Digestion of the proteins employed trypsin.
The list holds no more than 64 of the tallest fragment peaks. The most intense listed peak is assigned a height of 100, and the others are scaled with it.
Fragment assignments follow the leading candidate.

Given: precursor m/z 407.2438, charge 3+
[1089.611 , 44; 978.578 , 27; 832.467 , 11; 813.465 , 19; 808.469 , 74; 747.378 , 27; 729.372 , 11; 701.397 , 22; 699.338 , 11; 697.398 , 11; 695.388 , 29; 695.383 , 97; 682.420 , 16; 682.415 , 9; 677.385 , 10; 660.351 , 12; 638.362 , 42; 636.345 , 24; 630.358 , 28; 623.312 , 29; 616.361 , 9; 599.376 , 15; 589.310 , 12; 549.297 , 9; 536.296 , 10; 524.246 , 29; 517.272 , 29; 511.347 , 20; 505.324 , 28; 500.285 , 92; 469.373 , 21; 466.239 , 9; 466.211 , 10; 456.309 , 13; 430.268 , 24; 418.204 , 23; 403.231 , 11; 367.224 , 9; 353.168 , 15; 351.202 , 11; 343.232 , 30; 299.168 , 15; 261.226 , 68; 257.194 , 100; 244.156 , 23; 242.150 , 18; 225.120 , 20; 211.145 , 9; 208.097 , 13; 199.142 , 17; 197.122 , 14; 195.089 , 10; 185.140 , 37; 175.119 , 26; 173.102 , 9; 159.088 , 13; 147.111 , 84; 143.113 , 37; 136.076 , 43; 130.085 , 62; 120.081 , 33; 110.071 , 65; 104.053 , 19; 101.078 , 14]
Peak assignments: 147.11: y1, 343.23: y3, 430.27: y4, 638.36: y6, 695.38: y7, 808.47: y8, 978.58: y10, 242.15: b2, 299.17: b3, 130.09: y1-NH3, 677.39: y7-H2O, 1089.61: y11-NH3, 225.12: b2-NH3, 701.40: b7-H2O, 351.20: b7-H2O++, 110.07: imm(H)
Peptide: LQGLIGHASPVK - very strong
Mods: none
Mass error: +0.9 ppm
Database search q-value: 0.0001
Neutral mass: 1218.710 Da